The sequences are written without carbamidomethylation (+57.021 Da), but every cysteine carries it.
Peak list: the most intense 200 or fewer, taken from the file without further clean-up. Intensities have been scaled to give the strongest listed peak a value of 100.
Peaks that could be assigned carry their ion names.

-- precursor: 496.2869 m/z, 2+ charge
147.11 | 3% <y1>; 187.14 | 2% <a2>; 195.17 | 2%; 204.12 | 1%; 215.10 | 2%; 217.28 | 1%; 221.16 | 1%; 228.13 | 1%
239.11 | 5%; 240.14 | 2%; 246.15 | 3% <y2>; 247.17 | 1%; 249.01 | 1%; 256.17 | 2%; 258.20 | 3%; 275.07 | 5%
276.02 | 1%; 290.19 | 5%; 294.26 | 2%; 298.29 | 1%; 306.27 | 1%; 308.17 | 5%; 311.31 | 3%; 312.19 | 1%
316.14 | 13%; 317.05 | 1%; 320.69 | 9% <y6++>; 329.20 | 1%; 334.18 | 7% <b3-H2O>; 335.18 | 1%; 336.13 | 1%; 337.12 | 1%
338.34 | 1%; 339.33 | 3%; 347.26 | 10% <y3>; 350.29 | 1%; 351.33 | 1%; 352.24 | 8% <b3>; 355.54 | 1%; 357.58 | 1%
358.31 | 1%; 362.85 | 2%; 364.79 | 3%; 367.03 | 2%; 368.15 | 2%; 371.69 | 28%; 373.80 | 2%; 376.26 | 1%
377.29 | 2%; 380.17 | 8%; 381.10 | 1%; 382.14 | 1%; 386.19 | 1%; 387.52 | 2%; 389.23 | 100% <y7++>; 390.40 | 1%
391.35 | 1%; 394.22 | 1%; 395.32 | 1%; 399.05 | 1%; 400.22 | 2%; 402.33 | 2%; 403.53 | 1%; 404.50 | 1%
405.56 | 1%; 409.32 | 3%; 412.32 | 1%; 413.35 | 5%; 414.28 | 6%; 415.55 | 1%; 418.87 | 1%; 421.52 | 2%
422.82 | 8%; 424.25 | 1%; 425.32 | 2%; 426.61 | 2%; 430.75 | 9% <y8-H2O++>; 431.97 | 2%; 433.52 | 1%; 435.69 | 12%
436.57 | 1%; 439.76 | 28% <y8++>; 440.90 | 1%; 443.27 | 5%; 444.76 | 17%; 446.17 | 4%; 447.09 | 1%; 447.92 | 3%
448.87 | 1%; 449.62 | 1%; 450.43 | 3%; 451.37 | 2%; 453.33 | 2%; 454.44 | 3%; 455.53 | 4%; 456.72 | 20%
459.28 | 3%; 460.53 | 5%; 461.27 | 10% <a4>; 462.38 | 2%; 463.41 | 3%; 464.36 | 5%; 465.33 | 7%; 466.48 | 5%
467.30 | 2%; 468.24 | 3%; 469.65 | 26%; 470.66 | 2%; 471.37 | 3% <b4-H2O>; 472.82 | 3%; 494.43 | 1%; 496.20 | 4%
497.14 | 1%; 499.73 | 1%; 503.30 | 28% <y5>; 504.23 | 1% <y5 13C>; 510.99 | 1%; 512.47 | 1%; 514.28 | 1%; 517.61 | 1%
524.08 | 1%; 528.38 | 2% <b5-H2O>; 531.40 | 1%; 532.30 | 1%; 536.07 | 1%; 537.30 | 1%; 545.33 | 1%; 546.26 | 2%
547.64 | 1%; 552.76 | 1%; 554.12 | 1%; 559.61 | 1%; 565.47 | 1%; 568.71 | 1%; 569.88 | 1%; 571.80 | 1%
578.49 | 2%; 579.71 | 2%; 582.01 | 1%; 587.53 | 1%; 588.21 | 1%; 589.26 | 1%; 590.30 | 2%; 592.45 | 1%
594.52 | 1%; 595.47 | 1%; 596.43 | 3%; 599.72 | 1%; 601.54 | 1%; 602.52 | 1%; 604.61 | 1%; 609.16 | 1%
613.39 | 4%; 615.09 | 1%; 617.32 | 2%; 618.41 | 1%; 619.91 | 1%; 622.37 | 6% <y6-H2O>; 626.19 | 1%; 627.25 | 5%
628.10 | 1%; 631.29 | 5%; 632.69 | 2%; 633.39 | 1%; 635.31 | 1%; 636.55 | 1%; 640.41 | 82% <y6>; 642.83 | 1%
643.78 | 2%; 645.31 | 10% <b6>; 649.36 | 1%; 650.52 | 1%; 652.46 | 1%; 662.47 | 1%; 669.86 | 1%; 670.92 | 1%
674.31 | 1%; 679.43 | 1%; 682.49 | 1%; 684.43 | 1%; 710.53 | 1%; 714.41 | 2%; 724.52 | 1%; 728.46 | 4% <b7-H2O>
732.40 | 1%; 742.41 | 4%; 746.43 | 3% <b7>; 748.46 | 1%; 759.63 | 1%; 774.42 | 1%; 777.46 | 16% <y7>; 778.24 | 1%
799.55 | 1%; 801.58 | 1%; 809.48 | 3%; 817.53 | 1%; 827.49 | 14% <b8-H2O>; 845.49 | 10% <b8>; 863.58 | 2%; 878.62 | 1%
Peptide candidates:
* LTHHGVTVK	0.99
PTMs: none; Calculated monoisotopic mass: 990.5611 Da; Mass error: -1.8 ppm; Explained intensity: 46%; Bond coverage: 7 of 8; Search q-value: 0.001; Stretches of unproven order: G5-V6

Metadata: The peptides result from digestion with trypsin. Low-resolution MS/MS; allow 0.5 m/z on fragment masses.